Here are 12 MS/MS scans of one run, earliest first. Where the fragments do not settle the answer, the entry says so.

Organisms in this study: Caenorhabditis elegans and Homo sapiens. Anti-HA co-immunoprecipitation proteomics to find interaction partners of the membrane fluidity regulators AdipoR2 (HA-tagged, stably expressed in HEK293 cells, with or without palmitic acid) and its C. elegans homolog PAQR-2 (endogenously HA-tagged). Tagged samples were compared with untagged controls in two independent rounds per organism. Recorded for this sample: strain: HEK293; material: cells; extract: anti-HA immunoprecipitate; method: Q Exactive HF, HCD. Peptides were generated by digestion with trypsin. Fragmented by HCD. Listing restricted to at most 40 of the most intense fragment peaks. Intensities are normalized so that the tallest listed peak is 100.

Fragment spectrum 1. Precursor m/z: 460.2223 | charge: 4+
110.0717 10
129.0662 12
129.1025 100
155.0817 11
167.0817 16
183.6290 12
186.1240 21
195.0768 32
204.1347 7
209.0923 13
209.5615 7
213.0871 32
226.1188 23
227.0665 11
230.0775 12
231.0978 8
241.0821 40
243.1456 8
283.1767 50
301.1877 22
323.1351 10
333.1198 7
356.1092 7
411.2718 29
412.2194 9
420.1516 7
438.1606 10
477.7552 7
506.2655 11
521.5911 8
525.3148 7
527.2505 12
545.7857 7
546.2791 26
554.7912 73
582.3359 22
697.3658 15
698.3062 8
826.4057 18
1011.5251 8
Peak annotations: nothing assigned
Best match: unassigned

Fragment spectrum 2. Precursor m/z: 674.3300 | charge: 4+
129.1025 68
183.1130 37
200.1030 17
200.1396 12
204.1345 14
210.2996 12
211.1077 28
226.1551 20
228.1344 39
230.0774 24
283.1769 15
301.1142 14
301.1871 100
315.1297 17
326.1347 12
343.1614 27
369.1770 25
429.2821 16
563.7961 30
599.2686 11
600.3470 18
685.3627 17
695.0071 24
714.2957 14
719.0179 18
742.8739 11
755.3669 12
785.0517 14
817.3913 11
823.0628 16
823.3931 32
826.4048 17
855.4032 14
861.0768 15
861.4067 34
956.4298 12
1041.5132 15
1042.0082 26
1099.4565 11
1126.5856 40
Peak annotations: 301.19 [y3]; 129.10 [y1-H2O]; 1126.59 [y11]; 228.13 [b2]; 861.41 [y24^3 iso1]; 823.39 [y23^3 iso1]; 563.80 [y11^2]; 211.11 [b2-NH3]; 343.16 [b3]; 1042.01 [y19^2 iso1]; 230.08 [int ND]; 226.16 [int PK]; 600.35 [y6]; 315.13 [int DAQ]; 826.40 [y8-H2O]; 200.10 [int AQ]; 685.36 [y13^2]; 429.28 [y4]; 823.06 [y23^3]; 1041.51 [y19^2]; 861.08 [y24^3]; 283.18 [y3-H2O]; 855.40 [y16-H2O^2]; 204.13 [y2]; 301.11 [int NDA]; 200.14 [a2]; 326.13 [b3-NH3]; 599.27 [int PKEED]
Best match: LNDAQAPKEEDNN[Deamidated]KPGKEDGNKPGK (50%); or LNDAQAPKEEDN[Deamidated]NKPGKEDGNKPGK (30%)
Too few site-determining ions to place the modification firmly.

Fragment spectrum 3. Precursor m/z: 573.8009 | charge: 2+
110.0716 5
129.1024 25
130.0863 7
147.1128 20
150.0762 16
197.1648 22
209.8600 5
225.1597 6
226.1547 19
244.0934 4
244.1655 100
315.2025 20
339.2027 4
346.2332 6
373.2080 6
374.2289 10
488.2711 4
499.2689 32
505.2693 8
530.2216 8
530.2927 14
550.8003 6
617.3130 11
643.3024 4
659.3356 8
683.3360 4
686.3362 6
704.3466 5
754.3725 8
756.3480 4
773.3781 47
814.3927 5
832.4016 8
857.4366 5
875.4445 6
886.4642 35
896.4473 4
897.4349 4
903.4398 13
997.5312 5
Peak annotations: nothing assigned
Best match: unidentified

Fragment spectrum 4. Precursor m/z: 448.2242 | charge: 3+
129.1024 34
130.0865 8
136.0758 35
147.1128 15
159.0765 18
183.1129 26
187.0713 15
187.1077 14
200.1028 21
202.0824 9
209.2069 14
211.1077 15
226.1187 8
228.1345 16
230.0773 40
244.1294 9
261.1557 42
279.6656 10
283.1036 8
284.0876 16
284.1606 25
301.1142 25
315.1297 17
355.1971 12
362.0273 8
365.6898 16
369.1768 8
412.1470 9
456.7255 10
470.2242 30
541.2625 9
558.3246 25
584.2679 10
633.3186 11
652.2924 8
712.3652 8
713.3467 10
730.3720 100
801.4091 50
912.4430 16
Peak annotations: 730.37 [y6]; 801.41 [y7]; 261.16 [y2]; 230.08 [int ND]; 129.10 [y1-H2O]; 470.22 [int PK[Carboxymethyl]AD]; 301.11 [int NDA]; 284.16 [int PK[Carboxymethyl]]; 200.10 [int AQ]; 159.08 [int DA-CO]; 315.13 [int DAQ]; 912.44 [y8-NH3]; 365.69 [y6^2]; 228.13 [b2]; 147.11 [y1]; 211.11 [b2-NH3]; 187.07 [int DA]; 355.20 [int APK[Carboxymethyl]]; 633.32 [y5]; 713.35 [y6-NH3]; 584.27 [int PK[Carboxymethyl]ADN]; 456.73 [y8-NH3^2]; 244.13 [y2-NH3]; 202.08 [int ND-CO]; 712.37 [y6-H2O]; 130.09 [y1-NH3]
Best match: LNDAQAPK[Carboxymethyl]ADNK (70%)

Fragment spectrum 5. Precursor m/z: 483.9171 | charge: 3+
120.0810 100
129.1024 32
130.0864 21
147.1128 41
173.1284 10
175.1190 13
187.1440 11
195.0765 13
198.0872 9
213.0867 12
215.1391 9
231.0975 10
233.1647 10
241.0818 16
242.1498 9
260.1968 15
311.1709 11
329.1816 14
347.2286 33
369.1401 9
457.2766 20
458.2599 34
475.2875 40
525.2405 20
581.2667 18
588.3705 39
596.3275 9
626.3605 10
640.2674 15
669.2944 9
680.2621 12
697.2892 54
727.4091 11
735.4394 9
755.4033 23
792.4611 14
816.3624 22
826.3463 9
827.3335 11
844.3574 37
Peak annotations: 120.08 [imm F]; 147.11 [y1]; 129.10 [y1-H2O]; 816.36 [b6]; 130.09 [y1-NH3]; 241.08 [b2-H2O]; 260.20 [y2]; 231.10 [a2]; 596.33 [y9^2]
Best match: EEIQYH[Oxidation]LNFLK (35%); or LNNQC[Methylthio]ELLSQLK picked at isotope +1 (10%)
The fragments do not clearly separate these candidates.

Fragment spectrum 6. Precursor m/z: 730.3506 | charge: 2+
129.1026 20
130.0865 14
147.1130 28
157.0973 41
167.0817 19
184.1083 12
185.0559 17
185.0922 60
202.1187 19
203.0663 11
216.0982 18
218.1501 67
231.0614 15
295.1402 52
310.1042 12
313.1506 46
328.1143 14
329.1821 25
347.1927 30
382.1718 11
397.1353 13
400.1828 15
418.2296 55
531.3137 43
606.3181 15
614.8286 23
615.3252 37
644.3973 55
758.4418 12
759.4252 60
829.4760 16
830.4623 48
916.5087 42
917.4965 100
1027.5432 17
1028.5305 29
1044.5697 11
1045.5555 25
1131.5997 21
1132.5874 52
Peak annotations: 917.50 [y9]; 218.15 [y2]; 759.43 [y7]; 185.09 [int PS]; 644.40 [y6]; 418.23 [y4]; 295.14 [int PSQ-H2O]; 1132.59 [y11]; 830.46 [y8]; 313.15 [int PSQ]; 531.31 [y5]; 157.10 [int PS-CO]; 615.33 [y12^2]; 347.19 [y3]; 1028.53 [y10-NH3]; 147.11 [y1]; 1045.56 [y10]; 329.18 [y3-H2O]; 129.10 [y1-H2O]; 167.08 [int PS-H2O]; 216.10 [int SQ]; 1027.54 [y10-H2O]; 606.32 [y12-H2O^2]; 231.06 [b2]; 400.18 [int PSQS]; 328.11 [b3]; 130.09 [y1-NH3]; 397.14 [b4-H2O]; 310.10 [b3-H2O]; 203.07 [a2]
Best match: DDPSQSAN[Deamidated]LLAEAK (95%)
Formula: C60H98N16O26; Calculated mass: 1458.6838 Da; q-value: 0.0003; Order not shown by the fragments: none

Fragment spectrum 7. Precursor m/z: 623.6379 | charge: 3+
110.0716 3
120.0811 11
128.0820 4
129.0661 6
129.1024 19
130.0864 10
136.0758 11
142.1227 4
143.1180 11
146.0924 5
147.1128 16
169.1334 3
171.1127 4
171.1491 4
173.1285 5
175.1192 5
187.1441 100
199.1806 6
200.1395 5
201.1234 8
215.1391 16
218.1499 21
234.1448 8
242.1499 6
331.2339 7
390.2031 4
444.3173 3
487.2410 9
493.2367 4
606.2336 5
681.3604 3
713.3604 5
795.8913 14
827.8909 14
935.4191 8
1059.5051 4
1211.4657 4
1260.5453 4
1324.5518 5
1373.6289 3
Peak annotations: 187.14 [a2]; 218.15 [y2]; 129.10 [y1-H2O]; 147.11 [y1]; 215.14 [b2]; 827.89 [y13^2]; 795.89 [y13-CH4SO^2]; 136.08 [imm Y]; 130.09 [y1-NH3]; 201.12 [y2-NH3]; 331.23 [y3]; 242.15 [int QL]; 713.36 [y11^2]; 200.14 [y2-H2O]; 444.32 [y4]; 681.36 [y11-CH4SO^2]
Best match: TLNDM[Oxidation]RQ[Deamidated]EYEQLIAK (40%); or TLNDM[Oxidation]RQEYEQ[Deamidated]LIAK (40%)
Too few site-determining ions to place the modification firmly.

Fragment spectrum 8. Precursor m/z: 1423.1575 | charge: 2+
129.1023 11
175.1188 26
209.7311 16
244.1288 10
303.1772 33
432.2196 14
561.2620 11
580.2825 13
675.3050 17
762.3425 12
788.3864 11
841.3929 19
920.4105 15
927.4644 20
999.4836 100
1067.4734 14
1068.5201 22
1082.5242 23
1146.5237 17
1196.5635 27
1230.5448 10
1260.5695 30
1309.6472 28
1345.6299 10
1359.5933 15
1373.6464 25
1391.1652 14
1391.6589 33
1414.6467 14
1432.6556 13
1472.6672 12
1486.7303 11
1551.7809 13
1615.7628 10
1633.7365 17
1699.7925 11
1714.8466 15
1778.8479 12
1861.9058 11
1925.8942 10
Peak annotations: 999.48 [y8]; 1391.66 [precursor-CH4SO^2 iso1]; 303.18 [y2]; 1260.57 [y10]; 1309.65 [y11-CH4SO]; 1196.56 [y10-CH4SO]; 175.12 [y1]; 1373.65 [y11]; 1082.52 [y9-CH4SO]; 841.39 [b14-H2O^2]; 1146.52 [y9]; 675.31 [y5]; 920.41 [b8]; 1359.59 [b11]; 1714.85 [y14-CH4SO]; 1391.17 [precursor-CH4SO^2]; 1067.47 [b9]; 432.22 [y3]; 1414.65 [precursor-NH3^2]; 1551.78 [y13-CH4SO]; 762.34 [b6]; 1778.85 [y14]; 1472.67 [b12]; 561.26 [y4]; 1861.91 [y15-CH4SO]; 788.39 [y6]; 1486.73 [y12]; 1699.79 [b14]; 1925.89 [y15]; 244.13 [int N[Deamidated]K]; 1615.76 [y13]; 1230.54 [b10]
Best match: FN[Deamidated]KDQQSAFYEILNM[Oxidation]PNLNEEQR (50%); or FNKDQQ[Deamidated]SAFYEILNM[Oxidation]PNLNEEQR (25%); or FNKDQ[Deamidated]QSAFYEILNM[Oxidation]PNLNEEQR (20%)
Too few site-determining ions to place the modification firmly.

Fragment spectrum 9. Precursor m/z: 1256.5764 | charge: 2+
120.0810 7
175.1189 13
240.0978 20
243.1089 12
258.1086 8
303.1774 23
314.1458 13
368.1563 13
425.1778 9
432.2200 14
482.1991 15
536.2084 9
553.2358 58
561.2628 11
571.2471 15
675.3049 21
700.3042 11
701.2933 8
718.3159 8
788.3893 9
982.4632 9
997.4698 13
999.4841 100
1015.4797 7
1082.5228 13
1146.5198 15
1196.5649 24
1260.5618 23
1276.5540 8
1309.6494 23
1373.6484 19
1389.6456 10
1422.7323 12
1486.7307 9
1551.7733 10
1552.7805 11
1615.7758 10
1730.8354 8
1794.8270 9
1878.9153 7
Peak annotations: nothing assigned
Best match: not identified

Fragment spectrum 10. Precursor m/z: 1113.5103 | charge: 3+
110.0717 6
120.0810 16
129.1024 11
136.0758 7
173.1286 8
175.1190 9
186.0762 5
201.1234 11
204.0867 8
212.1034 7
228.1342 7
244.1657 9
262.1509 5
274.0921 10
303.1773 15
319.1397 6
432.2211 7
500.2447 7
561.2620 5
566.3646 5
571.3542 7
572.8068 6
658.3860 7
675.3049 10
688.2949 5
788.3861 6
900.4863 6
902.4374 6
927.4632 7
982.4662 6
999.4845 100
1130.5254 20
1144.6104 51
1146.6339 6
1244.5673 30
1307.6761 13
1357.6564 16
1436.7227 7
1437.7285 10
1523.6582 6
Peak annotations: 1144.61 [y10]; 120.08 [imm F]; 1307.68 [y11]; 1437.73 [y12 iso1]; 175.12 [y1]; 1436.72 [y12]; 571.35 [y5]; 658.39 [y6]; 136.08 [imm Y]; 572.81 [y10^2]; 900.49 [y8]
Best match: C[Methylthio]KPEDTAC[Methylthio]M[Oxidation]TTLVTVEAEYPFNQSPVVTR picked at isotope +1 (85%)
Formula: C141H225N35O48S5; Calculated mass: 3336.4845 Da; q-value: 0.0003; Order not shown by the fragments: C1-A17, P20-F21, N22-Q23, P25-T28

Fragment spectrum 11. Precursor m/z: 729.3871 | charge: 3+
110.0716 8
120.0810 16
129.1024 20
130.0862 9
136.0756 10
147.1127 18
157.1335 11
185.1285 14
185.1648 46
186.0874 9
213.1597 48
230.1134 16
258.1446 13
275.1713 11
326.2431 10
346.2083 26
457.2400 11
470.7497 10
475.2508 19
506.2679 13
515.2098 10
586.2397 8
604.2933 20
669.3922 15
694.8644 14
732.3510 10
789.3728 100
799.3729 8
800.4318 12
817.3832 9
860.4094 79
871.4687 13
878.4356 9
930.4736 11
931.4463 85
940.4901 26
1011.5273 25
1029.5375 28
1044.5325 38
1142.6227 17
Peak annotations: nothing assigned
Best match: none found

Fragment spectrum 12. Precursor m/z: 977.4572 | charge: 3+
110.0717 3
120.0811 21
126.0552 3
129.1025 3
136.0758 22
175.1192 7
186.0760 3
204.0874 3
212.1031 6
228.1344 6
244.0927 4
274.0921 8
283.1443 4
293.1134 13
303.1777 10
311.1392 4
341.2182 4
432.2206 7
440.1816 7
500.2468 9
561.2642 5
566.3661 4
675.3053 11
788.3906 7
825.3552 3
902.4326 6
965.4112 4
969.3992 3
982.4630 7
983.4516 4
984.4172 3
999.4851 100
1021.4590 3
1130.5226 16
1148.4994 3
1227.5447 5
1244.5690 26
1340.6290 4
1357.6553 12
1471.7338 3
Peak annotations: nothing assigned
Best match: unknown